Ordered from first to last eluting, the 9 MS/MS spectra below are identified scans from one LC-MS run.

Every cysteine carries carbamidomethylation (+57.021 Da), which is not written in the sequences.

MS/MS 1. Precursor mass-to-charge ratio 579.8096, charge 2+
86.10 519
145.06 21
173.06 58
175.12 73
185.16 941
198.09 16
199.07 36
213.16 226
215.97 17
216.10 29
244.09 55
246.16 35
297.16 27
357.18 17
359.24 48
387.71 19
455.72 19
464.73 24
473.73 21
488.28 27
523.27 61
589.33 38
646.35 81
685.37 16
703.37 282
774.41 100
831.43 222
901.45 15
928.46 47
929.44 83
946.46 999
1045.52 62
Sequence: IVN[+0.9840]GAGGTEIAR, almost certain, 99%
Molecular formula: C48H83N15O18; Mass error: +0.5 ppm; Residues the ladder does not order: none
Ions assigned:
946.46	y10
185.16	a2
86.10	imm. L/I
703.37	y7
213.16	b2
831.43	y9
774.41	y8
929.44	y10-NH3
646.35	y6
175.12	y1
1045.52	y11
523.27	y11(2+)
173.06	N[+0.9840]G internal
244.09	N[+0.9840]GA internal
359.24	y3
928.46	y10-H2O
589.33	y5
246.16	y2
216.10	GGT internal
488.28	y4
464.73	y10-H2O(2+)
473.73	y10(2+)
145.06	N[+0.9840]G-CO internal
387.71	y8(2+)
685.37	y7-H2O
198.09	GGT-H2O internal

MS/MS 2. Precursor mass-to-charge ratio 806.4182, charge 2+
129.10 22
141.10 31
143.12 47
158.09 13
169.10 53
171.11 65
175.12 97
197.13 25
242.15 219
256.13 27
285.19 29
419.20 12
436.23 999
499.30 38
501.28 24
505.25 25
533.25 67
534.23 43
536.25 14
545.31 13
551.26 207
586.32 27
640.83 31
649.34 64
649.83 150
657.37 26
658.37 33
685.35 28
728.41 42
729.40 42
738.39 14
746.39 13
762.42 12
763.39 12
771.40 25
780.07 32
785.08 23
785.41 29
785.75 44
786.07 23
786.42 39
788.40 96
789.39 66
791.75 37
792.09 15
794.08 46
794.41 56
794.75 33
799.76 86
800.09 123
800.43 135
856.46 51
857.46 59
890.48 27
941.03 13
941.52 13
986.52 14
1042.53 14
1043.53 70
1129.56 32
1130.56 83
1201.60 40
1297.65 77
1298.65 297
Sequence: GIAAPASGEGAAASPAGVR as its M+2 isotope, almost certain, 99%
Molecular formula: C67H112N22O24; Residues the ladder does not order: G1-I2, P5-A6, G8-E9, G10-A11, P15-V18
Ions assigned:
1298.65	y15 M+1
242.15	b3
175.12	y1
1130.56	y13 M+1
1297.65	y15
1043.53	y12 M+1
171.11	b2
649.34	y15(2+)
857.46	y10 M+1
856.46	y10
143.12	a2
729.40	y8 M+1
728.41	y8
499.30	y5
658.37	y7 M+1
1129.56	y13
586.32	y6
657.37	y7
1042.53	y12
158.09	y1-NH3

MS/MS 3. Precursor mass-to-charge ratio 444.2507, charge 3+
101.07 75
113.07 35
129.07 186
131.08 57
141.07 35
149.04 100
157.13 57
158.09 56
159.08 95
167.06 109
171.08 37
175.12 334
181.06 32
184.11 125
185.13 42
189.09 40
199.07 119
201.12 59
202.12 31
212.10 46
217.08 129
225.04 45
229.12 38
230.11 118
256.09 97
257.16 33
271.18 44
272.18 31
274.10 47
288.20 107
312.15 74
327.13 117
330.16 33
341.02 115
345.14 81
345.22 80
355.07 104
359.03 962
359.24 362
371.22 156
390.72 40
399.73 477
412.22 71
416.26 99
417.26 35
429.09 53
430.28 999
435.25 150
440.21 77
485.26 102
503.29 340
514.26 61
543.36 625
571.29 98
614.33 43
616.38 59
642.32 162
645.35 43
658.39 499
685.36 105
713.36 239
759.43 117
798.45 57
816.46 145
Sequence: RELDGAALSAAVR as its M+2 isotope, almost certain, 99%
Molecular formula: C55H97N19O19; Residues the ladder does not order: R1-D4, A11-V12
Ions assigned:
399.73	y9-NH3(2+)
503.29	y5
175.12	y1
713.36	b7
642.32	b6
371.22	y8-NH3(2+)
230.11	SAA internal
685.36	a7
416.26	y4
571.29	b5
345.22	y3
514.26	b4
616.38	y6
798.45	y9-NH3
158.09	y1-NH3
212.10	SAA-H2O internal
614.33	a6
257.16	y2-NH3

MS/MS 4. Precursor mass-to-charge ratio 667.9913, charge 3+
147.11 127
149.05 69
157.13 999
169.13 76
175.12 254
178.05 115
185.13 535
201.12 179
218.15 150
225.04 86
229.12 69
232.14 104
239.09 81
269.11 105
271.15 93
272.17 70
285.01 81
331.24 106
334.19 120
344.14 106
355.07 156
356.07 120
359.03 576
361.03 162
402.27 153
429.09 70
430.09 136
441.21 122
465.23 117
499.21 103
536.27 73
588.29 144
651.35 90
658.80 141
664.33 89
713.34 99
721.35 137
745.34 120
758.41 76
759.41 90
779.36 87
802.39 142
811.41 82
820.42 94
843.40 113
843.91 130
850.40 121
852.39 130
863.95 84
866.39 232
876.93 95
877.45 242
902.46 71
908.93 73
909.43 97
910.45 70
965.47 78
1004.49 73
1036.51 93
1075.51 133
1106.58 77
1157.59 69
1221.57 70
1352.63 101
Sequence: AIMPVHMAGQVSDM[+15.9949]DALAK as its M+1 isotope, almost certain, 99%
Molecular formula: C84H141N23O27S3; Residues the ladder does not order: A1-I2, P4-V5, A8-Q10, M14-D15
Ions assigned:
157.13	a2
185.13	b2
866.39	y8
201.12	y2-NH3
402.27	y4
218.15	y2
802.39	y8-CH4SO
1075.51	y10-H2O
843.91	y16(2+) M+1
147.11	y1
334.19	PVH internal
745.34	y14(2+)
465.23	MPVH internal
843.40	y16(2+)
331.24	y3
1352.63	y13
713.34	y14-CH4SO(2+)
909.43	y17(2+) M+1
1036.51	b10
664.33	y6
779.36	y7
811.41	y16-CH4SO(2+)
965.47	y9
908.93	y17(2+)
536.27	PVHMA internal
1221.57	y12
1157.59	y12-CH4SO

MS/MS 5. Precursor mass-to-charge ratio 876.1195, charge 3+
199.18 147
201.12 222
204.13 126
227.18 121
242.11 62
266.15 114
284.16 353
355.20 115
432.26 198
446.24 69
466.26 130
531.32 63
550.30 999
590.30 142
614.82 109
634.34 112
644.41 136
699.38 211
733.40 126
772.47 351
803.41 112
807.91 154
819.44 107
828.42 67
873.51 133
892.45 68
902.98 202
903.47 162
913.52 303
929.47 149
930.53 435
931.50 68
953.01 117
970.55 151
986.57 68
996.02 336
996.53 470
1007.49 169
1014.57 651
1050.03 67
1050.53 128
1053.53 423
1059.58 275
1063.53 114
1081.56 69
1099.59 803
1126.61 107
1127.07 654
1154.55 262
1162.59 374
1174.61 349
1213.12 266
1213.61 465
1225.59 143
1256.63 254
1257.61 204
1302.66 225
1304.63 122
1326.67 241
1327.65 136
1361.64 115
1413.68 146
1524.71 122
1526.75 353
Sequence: LSTAFDSVTLYGRDPAPRPDVYGK as its M+1 isotope, highly likely, 90%
Molecular formula: C118H181N31O37; Residues the ladder does not order: S7-V8, T9-D14, P15-A16, P17-D20, V21-Y22, G23-K24
Ions assigned:
550.30	y10(2+)
1099.59	y10
1127.07	y20(2+)
1053.53	y19(2+)
1162.59	y21(2+)
284.16	b3-H2O
1526.75	b14
996.02	y18(2+)
1213.12	y22(2+)
1256.63	y23(2+)
201.12	b2
902.98	y16(2+)
466.26	y4
204.13	y2
355.20	b4-H2O
266.15	PAP internal
803.41	b15-H2O(2+)
931.50	y8

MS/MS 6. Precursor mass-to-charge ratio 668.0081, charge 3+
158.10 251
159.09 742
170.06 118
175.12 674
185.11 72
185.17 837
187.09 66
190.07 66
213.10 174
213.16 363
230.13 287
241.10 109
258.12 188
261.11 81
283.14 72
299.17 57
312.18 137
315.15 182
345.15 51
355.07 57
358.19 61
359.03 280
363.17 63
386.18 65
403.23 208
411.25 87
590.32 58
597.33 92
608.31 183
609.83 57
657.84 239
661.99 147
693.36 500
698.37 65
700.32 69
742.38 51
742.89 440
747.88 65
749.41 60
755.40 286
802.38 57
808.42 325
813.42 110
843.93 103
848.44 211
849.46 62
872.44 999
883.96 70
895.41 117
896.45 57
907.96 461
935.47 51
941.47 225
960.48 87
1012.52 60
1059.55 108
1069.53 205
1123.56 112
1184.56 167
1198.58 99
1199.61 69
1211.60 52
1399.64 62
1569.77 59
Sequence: WAGAMVAVGAANVERDLDR as its M+1 isotope, almost certain, 99%
Molecular formula: C85H137N27O27S; Residues the ladder does not order: G9-R15, L17-D18
Ions assigned:
872.44	y17(2+)
159.09	imm. W
175.12	y1
693.36	y13(2+)
907.96	y18(2+)
742.89	y14(2+)
808.42	y15(2+)
230.13	a2
657.84	y12(2+)
403.23	y3
1069.53	y9-H2O
258.12	b2
608.31	y11(2+)
315.15	b3
661.99	p-NH3(3+)
843.93	y16(2+)
1198.58	y11-NH3
386.18	b4
358.19	a4
299.17	AVGA internal
896.45	b10-H2O
742.38	b15(2+)

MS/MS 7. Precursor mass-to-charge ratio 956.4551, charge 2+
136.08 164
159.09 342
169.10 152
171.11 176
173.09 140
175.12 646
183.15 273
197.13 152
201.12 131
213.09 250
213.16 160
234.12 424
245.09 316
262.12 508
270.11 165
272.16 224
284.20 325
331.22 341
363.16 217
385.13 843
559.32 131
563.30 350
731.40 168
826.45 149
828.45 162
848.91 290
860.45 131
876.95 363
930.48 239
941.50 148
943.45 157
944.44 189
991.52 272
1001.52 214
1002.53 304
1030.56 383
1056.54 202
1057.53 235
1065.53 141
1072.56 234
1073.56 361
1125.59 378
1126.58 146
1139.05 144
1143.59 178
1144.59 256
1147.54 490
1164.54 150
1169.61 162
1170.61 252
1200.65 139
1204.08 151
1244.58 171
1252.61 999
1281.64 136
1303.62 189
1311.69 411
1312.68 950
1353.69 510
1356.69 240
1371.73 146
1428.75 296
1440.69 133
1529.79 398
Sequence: VDPDGDPAAAAAEGWAQIR as its M+2 isotope, highly likely, 90%
Molecular formula: C82H124N24O29; Residues the ladder does not order: V1-D6, P7-A8, A12-I18
Ions assigned:
1312.68	y13 M+1
175.12	y1
1311.69	y13
1125.59	y11-H2O
1073.56	y10 M+1
563.30	y11-H2O(2+)
159.09	imm. W
1002.53	y9 M+1
1144.59	y11 M+1
930.48	y8
1072.56	y10
1001.52	y9
1143.59	y11

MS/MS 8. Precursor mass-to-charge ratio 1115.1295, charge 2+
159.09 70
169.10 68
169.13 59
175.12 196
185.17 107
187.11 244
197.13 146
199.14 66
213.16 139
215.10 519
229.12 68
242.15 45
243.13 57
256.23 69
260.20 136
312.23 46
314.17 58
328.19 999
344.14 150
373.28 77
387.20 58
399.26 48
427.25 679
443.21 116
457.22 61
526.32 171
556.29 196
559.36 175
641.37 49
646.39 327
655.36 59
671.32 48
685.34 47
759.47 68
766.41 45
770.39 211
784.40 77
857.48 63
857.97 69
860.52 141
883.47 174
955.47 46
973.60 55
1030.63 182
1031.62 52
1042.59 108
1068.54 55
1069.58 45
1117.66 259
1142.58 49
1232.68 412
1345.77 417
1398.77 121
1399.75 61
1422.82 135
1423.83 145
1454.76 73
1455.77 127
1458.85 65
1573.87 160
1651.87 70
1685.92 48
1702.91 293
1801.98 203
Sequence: DVLVVEDIIDSGLTLSWLLK as its M+1 isotope, almost certain, 99%
Molecular formula: C103H170N22O32; Residues the ladder does not order: D1-V2, L19-K20
Ions assigned:
328.19	b3
427.25	b4
215.10	b2
1345.77	y12
1232.68	y11
646.39	y5
1702.91	y15
1117.66	y10
187.11	a2
770.39	b7
1801.98	y16
1030.63	y9
559.36	y4
883.47	b8
526.32	b5
1573.87	y14
344.14	VED internal
860.52	y7
213.16	VL internal
260.20	y2
443.21	VVED internal
185.17	VL-CO internal
373.28	y3
159.09	imm. W
1651.87	b16-H2O
229.12	VE internal
759.47	y6
199.14	VV internal
1458.85	y13
457.22	VEDI internal
655.36	b6
387.20	LSW internal
973.60	y8
399.26	a4
312.23	VLV internal

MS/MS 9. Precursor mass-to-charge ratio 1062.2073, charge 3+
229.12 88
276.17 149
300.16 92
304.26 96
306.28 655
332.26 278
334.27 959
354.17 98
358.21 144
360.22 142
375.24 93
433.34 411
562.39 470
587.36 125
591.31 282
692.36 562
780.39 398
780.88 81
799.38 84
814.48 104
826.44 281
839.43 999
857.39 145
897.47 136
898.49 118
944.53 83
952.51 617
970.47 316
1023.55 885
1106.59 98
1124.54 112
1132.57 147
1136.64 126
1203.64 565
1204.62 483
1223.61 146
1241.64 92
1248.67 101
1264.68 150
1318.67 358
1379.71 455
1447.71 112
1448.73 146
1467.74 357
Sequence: VGDDLLDEIATVFNGMIDQLALFTSEVTR as its M+2 isotope, highly likely, 85% / anything else, less likely, 15%
Molecular formula: C140H224N34O48S; Residues the ladder does not order: V1-E8, A10-V12, F13-I17, S25-E26, T28-R29
Ions assigned:
839.43	y7
1023.55	y9
952.51	y8
692.36	y6
1379.71	y12
970.47	b9
591.31	y5
1264.68	y11
276.17	y2
1223.61	b12-H2O
857.39	b8
358.21	y3-NH3
1136.64	y10
1124.54	b11-H2O
1447.71	y26-NH3(2+)
375.24	y3
1241.64	b12
229.12	DL internal

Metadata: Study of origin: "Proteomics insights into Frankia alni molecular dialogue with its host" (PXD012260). The sample was taken from Frankia alni ACN14a. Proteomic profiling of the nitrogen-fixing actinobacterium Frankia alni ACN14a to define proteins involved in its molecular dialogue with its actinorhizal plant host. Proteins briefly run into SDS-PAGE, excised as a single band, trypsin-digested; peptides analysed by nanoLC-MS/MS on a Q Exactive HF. enzyme=trypsin.